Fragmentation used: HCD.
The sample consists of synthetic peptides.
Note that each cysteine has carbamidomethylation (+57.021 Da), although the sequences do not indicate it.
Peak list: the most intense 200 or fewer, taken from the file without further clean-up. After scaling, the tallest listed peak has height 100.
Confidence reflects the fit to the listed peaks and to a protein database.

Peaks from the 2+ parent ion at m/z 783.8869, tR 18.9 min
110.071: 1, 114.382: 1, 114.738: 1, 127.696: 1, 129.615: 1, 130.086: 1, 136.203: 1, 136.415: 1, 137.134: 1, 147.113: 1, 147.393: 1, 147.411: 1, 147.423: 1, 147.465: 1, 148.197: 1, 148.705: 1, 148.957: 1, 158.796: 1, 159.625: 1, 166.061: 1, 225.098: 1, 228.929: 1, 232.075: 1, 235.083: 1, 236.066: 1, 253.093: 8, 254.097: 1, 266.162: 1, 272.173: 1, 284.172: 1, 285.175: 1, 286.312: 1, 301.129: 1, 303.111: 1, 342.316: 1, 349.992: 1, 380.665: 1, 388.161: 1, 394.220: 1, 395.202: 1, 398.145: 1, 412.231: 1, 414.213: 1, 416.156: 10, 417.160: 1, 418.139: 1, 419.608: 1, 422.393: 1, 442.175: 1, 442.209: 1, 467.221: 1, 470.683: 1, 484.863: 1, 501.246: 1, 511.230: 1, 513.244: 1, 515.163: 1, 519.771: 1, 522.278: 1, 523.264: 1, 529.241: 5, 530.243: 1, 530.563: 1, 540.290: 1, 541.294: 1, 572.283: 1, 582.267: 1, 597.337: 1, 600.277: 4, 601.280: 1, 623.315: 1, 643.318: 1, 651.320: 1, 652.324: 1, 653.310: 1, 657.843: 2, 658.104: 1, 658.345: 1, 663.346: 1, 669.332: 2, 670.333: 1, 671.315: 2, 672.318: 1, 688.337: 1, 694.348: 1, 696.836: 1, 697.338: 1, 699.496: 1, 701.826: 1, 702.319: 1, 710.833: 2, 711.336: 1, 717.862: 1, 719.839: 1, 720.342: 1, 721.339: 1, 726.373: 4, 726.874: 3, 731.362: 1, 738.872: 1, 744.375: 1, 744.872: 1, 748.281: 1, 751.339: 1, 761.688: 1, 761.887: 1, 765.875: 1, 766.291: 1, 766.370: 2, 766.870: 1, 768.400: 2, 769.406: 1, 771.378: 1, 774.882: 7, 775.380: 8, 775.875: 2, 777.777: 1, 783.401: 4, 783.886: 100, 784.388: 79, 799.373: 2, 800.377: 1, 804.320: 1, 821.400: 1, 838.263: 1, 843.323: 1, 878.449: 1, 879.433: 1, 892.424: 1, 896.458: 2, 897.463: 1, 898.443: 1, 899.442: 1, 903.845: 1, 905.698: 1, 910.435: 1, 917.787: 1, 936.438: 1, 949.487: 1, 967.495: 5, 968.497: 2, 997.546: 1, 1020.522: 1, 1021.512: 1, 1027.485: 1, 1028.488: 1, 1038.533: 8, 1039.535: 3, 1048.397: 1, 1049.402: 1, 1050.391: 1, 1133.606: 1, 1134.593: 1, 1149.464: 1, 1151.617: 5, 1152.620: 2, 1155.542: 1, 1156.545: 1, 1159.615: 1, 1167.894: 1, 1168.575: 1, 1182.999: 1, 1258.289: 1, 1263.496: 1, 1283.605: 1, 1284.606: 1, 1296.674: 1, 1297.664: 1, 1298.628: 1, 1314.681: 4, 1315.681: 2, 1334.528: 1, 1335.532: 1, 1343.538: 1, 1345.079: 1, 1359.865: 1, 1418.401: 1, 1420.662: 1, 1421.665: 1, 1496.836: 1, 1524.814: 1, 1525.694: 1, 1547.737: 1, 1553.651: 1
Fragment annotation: 110.071 -> imm H, 130.086 -> y1-NH3, 147.113 -> y1, 225.098 -> a2, 235.083 -> b2-H2O, 253.093 -> b2, 254.097 -> b2 isotope, 266.162 -> y2-H2O, 284.172 -> y2, 285.175 -> y2 isotope, 301.129 -> int HY, 388.161 -> a3, 394.220 -> y3-H2O, 395.202 -> y3-NH3, 398.145 -> b3-H2O, 412.231 -> y3, 414.213 -> int HYI, 416.156 -> b3, 417.160 -> b3 isotope, 501.246 -> a4, 511.230 -> b4-H2O, 519.771 -> y9++, 522.278 -> y4-H2O, 523.264 -> y4-NH3, 529.241 -> b4, 530.243 -> b4 isotope, 540.290 -> y4, 541.294 -> y4 isotope, 572.283 -> a5, 582.267 -> b5-H2O, 600.277 -> b5, 601.280 -> b5 isotope, 643.318 -> a6, 651.320 -> y5-H2O, 652.324 -> y5-H2O isotope, 653.310 -> b6-H2O, 657.843 -> y11++, 658.345 -> y11++ isotope, 669.332 -> y5, 670.333 -> y5 isotope, 671.315 -> b6, 672.318 -> b6 isotope, 701.826 -> b12-H2O++, 702.319 -> b12-NH3++, 710.833 -> b12++, 711.336 -> b12++ isotope, 717.862 -> y12-NH3++, 726.373 -> y12++, 726.874 -> y12++ isotope, 768.400 -> y6, 769.406 -> y6 isotope, 771.378 -> a7, 774.882 -> prec-H2O++, 775.380 -> prec-NH3++, 775.875 -> prec-NH3++ isotope, 783.886 -> prec++, 784.388 -> prec++ isotope, 799.373 -> b7, 800.377 -> b7 isotope, 878.449 -> y7-H2O, 879.433 -> y7-NH3, 896.458 -> y7, 897.463 -> y7 isotope, 898.443 -> b8, 899.442 -> b8 isotope, 949.487 -> y8-H2O, 967.495 -> y8, 968.497 -> y8 isotope, 1020.522 -> y9-H2O, 1021.512 -> y9-NH3, 1027.485 -> b9, 1028.488 -> b9 isotope, 1038.533 -> y9, 1039.535 -> y9 isotope, 1133.606 -> y10-H2O, 1134.593 -> y10-NH3, 1151.617 -> y10, 1152.620 -> y10 isotope, 1155.542 -> b10, 1156.545 -> b10 isotope, 1283.605 -> b11, 1284.606 -> b11 isotope, 1296.674 -> y11-H2O, 1297.664 -> y11-NH3, 1314.681 -> y11, 1315.681 -> y11 isotope, 1420.662 -> b12, 1421.665 -> b12 isotope
Top hit: DHYIAAQVEQQHK
Conf.: 99%
Runners-up: none in contention
Mods: none; Calculated monoisotopic mass: 1565.7587 Da; Precursor error: +0.4 ppm; Backbone bonds with an ion: 12 of 12; Measured neutral mass: 1565.759 Da; Residues whose order the peaks leave open: none